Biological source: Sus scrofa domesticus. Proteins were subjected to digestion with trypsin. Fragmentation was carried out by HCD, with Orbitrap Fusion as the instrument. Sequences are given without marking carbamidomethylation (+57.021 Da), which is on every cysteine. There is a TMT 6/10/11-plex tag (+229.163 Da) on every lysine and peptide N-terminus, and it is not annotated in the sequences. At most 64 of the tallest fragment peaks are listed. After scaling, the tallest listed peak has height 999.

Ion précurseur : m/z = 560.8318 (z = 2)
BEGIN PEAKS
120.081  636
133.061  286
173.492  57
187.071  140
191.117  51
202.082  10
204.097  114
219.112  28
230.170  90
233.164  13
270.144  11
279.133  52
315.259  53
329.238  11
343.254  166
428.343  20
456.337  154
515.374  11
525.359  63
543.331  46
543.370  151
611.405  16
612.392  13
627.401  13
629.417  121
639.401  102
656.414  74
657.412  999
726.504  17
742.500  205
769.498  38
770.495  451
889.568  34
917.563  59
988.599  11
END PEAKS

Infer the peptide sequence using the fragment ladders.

For the precursor at m/z 560.8318 in charge state 2+, the neutral mass is 1119.649 Da.

Start at 1.007 (a proton) and follow the b series from the N-terminus:
b1 343.254: +342.247 = L/I with the terminal +229.16
b2 456.337: +113.083 = L/I
b3 543.370: +87.033 = S
b4 657.412: +114.042 = N
b5 770.495: +113.083 = L/I
b6 917.563: +147.068 = F
b7 988.599: +71.036 = A
Last b ion to MH+ minus water: 114.05 = N

Peptide match LLSNLFAN; calc. mass 1119.649 Da. The mass differences alone cannot distinguish L from I.

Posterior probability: 0.99
Peak identities: 133.06 y1, 204.10 y2, 343.25 b1, 456.34 b2, 543.37 b3, 657.41 b4, 770.50 b5, 917.56 b6, 988.60 b7, 187.07 y2-NH3, 525.36 b3-H2O, 639.40 b4-H2O, 315.26 a1, 428.34 a2, 515.37 a3, 629.42 a4, 742.50 a5, 889.57 a6, 191.12 FA-CO internal, 202.08 SN internal, 219.11 FA internal, 120.08 immonium F, 230.17 whole tag